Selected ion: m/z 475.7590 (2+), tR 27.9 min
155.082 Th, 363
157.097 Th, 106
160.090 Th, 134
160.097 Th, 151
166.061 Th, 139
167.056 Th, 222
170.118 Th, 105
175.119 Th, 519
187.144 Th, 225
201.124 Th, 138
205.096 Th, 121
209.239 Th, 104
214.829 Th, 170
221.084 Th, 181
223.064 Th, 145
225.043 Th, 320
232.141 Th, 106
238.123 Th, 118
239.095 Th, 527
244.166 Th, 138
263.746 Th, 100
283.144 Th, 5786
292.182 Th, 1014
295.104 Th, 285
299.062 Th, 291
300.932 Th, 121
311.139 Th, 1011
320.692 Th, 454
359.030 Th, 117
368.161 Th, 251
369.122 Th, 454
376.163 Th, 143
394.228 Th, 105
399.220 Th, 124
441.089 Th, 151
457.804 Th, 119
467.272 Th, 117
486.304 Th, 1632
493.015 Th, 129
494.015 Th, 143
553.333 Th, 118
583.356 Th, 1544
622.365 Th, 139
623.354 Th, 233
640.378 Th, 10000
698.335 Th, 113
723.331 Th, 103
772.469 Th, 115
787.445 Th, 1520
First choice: YFGPPK(hib)R [0.85]
Modified residues: hydroxyisobutyrylation on K6; Elemental formula: C46H67N11O11; Calculated monoisotopic mass: 949.5022 Da; Intensity explained: 81%; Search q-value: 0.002; Order not fixed by the main ion series: P5-K6
Peak assignments:
* 155.08 = internal-GP
* 175.12 = y1
* 205.10 = internal-FG
* 283.14 = a2
* 292.18 = y4^2
* 311.14 = b2
* 320.69 = y5^2
* 368.16 = b3
* 394.23 = y6^2
* 486.30 = y3
* 583.36 = y4
* 623.35 = y5-NH3
* 640.38 = y5
* 787.45 = y6

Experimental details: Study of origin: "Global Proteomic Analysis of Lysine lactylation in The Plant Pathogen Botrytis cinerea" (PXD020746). Enzyme: trypsin. Measured on Q Exactive HF (HCD).